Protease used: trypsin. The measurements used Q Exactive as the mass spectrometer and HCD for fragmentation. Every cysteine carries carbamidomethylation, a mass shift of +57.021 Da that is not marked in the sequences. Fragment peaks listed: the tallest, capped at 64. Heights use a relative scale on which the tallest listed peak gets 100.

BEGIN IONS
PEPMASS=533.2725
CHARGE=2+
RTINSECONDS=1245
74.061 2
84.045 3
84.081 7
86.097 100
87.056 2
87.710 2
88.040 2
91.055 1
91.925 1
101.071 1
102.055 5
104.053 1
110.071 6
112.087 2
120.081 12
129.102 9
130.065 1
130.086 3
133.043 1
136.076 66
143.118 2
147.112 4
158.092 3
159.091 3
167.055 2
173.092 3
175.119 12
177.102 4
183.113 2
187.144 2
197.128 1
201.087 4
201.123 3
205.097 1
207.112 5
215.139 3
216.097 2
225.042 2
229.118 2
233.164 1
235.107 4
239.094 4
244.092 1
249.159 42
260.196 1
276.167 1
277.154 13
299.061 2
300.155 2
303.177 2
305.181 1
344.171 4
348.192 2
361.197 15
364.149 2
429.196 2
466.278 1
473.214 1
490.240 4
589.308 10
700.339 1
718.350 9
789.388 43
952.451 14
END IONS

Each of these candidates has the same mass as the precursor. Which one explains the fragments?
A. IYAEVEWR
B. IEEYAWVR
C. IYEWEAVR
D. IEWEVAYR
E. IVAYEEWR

Candidate A. Matched ions (b and y): 9 for A, 2 for B, 4 for C, 2 for D and 4 for E.

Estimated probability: 99%
Assignments:
84.045  imm(E-H2O)
86.097  imm(L/I)
102.055  imm(E)
112.087  imm(R-NH3)
136.076  imm(Y)
158.092  y1-NH3
159.091  imm(W)
173.092  AE-CO internal
175.119  y1
201.087  AE internal
201.123  EV-CO internal
207.112  YA-CO internal
229.118  EV internal
235.107  YA internal
249.159  a2
277.154  b2
300.155  AEV internal
344.171  y2-NH3
348.192  b3
361.197  y2
364.149  YAE internal
429.196  AEVE internal
473.214  y3-NH3
490.240  y3
589.308  y4
700.339  y5-H2O
718.350  y5
789.388  y6
952.451  y7